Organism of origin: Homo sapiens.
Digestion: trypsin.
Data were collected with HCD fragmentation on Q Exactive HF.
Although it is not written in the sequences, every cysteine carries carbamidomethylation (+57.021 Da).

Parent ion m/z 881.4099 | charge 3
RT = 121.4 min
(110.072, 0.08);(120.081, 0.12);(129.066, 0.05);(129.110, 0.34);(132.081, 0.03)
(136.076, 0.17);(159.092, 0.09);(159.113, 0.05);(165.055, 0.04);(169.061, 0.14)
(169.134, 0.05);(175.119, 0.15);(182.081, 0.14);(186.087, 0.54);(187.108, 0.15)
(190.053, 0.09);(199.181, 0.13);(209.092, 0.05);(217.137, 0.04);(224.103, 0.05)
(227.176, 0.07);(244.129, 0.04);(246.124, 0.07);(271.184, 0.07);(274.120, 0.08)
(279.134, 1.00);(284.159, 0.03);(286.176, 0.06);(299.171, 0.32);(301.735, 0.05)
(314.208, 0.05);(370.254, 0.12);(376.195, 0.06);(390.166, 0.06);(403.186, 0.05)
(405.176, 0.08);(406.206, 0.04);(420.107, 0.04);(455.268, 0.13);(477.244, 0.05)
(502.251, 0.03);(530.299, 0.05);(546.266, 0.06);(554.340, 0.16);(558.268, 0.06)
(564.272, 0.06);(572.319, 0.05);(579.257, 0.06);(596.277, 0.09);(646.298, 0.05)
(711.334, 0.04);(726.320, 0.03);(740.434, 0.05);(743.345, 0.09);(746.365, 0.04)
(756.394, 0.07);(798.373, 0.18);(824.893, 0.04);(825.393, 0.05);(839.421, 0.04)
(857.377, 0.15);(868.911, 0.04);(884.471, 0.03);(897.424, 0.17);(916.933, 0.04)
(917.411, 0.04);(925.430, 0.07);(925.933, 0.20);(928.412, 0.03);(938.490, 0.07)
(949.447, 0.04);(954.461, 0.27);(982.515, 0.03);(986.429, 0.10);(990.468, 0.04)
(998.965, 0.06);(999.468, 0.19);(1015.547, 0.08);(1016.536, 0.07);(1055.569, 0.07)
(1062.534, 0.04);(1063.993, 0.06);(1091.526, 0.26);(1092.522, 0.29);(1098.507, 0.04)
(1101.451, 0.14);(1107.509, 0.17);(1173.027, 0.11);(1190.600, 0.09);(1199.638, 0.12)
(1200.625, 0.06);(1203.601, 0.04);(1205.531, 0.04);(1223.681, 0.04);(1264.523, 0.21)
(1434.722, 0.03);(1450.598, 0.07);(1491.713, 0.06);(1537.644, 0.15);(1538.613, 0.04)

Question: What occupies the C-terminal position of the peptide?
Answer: R, that is, arginine.

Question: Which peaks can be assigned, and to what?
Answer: 110.072 (imm. H) | 120.081 (imm. F) | 159.092 (imm. W) | 169.061 (b2-NH3+) | 175.119 (y1+) | 186.087 (b2+) | 244.129 (int(GVS)) | 299.171 (b3+) | 406.206 (y4+) | 477.244 (y5+) | 546.266 (y11++) | 564.272 (y6+) | 711.334 (y7+) | 798.373 (y8+) | 824.893 (y17++) | 825.393 (y17++ isotope) | 916.933 (y20-NH3++) | 925.430 (y20++) | 954.461 (y10+) | 990.468 (y21-NH3++) | 998.965 (y21++) | 1091.526 (y11+) | 1092.522 (y11+ isotope) | 1098.507 (y23-NH3++) | 1190.600 (y12+)

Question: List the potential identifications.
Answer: GQLMSEFGGSGTGGWVHGVSFSASGSR
Estimated confidence: 99%

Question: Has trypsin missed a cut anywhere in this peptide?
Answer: Missed cleavages: none.

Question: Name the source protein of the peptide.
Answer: Actin-related protein 2/3 complex subunit 1A (ARPC1A, Q92747), residues 192 to 218.